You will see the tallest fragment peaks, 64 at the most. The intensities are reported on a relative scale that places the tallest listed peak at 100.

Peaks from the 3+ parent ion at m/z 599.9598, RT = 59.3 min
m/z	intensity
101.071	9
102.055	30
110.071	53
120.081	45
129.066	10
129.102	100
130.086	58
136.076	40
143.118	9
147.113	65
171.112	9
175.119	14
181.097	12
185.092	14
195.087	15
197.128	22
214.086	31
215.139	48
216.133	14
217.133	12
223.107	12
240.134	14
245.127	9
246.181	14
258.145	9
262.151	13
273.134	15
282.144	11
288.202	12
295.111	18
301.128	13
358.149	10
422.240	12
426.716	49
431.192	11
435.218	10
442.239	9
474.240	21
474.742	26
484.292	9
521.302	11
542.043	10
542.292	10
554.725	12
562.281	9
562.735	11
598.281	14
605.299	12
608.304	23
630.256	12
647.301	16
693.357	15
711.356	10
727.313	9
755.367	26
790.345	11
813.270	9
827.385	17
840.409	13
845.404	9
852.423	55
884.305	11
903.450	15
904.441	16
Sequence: SKTNSEPTTPFADFQK
Match confidence: almost certain
Not ruled out: -
Backbone bonds with an ion: 8 of 15
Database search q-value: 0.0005
Protein match: Lipoxygenase (AXG93_2507s1220, A0A176W5K5)
Position in protein: 115-130
Measured neutral mass: 1796.858 Da
Order not fixed by the main ion series: S1-K2, T3-E6, P7-T8, A12-D13, F14-Q15
Peak identities:
immonium Q 101.071
immonium E 102.055
immonium F 120.081
y1-18 129.102
y1-17 130.086
y1 147.113
b2 216.133
y2-17 258.145
y3 422.240
y7^2 426.716
int. PFAD 431.192
y5 608.304
b6 647.301
y6 755.367
b8-18 827.385
b8 845.404
y7 852.423

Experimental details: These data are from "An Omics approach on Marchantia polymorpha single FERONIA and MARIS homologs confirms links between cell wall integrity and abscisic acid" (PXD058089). Sample from Marchantia polymorpha. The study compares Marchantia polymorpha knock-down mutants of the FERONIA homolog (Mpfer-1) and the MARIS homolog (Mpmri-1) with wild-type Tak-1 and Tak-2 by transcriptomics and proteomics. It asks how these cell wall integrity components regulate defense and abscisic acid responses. Recorded for this sample: run type: fraction series; material: thallus with rhizoids; pooled conditions: Tak-1, Tak-2, Mpfer-1, Mpmri-1; extract: strong cation exchange fractionation; fraction: SCX fraction 8. Protein cleavage by trypsin. Instrument used: Q Exactive Plus. Fragmentation used: HCD.